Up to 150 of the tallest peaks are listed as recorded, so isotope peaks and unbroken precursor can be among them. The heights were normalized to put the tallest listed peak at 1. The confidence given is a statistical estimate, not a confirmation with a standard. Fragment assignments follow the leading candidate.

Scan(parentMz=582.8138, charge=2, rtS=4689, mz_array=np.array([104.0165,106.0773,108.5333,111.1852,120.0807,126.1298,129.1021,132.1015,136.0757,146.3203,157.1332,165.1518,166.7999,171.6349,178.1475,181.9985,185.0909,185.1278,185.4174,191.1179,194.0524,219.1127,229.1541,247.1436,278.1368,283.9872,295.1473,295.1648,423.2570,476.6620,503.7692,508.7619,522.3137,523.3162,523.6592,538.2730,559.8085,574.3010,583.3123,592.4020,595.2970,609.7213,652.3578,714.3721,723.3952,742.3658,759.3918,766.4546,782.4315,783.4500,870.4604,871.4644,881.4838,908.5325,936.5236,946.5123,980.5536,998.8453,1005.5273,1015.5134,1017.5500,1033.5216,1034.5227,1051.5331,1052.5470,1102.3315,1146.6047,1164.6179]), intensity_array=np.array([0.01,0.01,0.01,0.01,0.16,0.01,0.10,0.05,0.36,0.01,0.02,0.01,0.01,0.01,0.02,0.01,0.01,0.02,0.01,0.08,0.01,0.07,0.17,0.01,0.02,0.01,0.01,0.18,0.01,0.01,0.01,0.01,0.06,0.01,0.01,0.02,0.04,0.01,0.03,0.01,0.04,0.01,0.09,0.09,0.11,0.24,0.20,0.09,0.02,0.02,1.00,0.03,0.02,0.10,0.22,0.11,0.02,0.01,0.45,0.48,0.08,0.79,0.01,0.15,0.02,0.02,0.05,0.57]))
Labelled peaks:
120.08 → immonium F
132.10 → y1
136.08 → immonium Y
191.12 → a2
219.11 → b2
295.16 → y2
423.26 → y3
538.27 → b4
574.30 → parent-NH3++
595.30 → b5
714.37 → a6
742.37 → b6
783.45 → y6
870.46 → b7
871.46 → b7 isotope
946.51 → y7
1005.53 → a8
1015.51 → b8-H2O
1017.55 → y8
1033.52 → b8
1034.52 → b8 isotope
1164.62 → parent
Candidates:
1. FAYRGFKYL	99%
Monoisotopic mass: 1163.6128 Da
Backbone bonds with an ion: 8 of 8
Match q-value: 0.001
Precursor neutral mass: 1163.613 Da
Residues the ladder does not order: none

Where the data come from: Species of origin: Homo sapiens. Conditions of this sample: strain: CD4.221 HLA-C*03:03 transfectant; material: B cell line cells; treatment: HIV-1 NL4-3 infection; extract: HLA class I-bound peptides (W6/32 immunoprecipitation). Enzyme: none (no digestion step). The spectra were recorded on Orbitrap Fusion Lumos.